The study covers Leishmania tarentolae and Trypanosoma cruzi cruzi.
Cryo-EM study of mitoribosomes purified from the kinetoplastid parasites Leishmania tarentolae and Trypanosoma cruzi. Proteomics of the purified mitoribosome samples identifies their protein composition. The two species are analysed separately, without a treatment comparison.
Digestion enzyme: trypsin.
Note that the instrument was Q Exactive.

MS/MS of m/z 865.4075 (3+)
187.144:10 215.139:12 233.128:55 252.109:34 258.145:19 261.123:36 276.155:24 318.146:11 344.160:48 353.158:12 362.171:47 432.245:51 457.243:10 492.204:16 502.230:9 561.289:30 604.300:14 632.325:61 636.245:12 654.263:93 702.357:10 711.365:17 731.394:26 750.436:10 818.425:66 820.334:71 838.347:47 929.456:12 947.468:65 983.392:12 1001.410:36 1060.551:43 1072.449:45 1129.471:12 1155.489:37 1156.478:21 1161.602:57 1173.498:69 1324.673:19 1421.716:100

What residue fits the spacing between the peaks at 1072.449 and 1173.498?
The gap comes to 101.049. The residue that fits is threonine (T), residue mass 101.048.

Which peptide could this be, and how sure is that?
HNTWDPSYATPYTLESVAEGVEK [99%]

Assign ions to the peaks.
y2 at 276.16; y4 at 432.25; y5 at 561.29; y6 at 632.33; y7 at 731.39; y8 at 818.43; y9 at 947.47; y10 at 1060.55; y11 at 1161.60; y12 at 1324.67; y13 at 1421.72; y13++ at 711.37; b2 at 252.11; b3 at 353.16; b5 at 654.26; b7 at 838.35; b8 at 1001.41; b9 at 1072.45; b10 at 1173.50; y2-H2O at 258.15; y9-H2O at 929.46; y13-H2O++ at 702.36; b7-H2O at 820.33; b8-H2O at 983.39; b8-H2O++ at 492.20; b10-H2O at 1155.49; b10-NH3 at 1156.48; internal-TL-CO at 187.14; internal-TL at 215.14; internal-PY-CO at 233.13; internal-PY at 261.12; internal-TPY-H2O at 344.16; internal-TPY at 362.17; internal-PYTLE at 604.30

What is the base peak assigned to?
The ion at m/z 1421.716 is y13, corresponding to the last 13 residues (PYTLESVAEGVEK), charge 1+.

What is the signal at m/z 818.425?
The annotation at m/z 818.425 is y8, which stands for the last 8 residues (SVAEGVEK), charge 1+.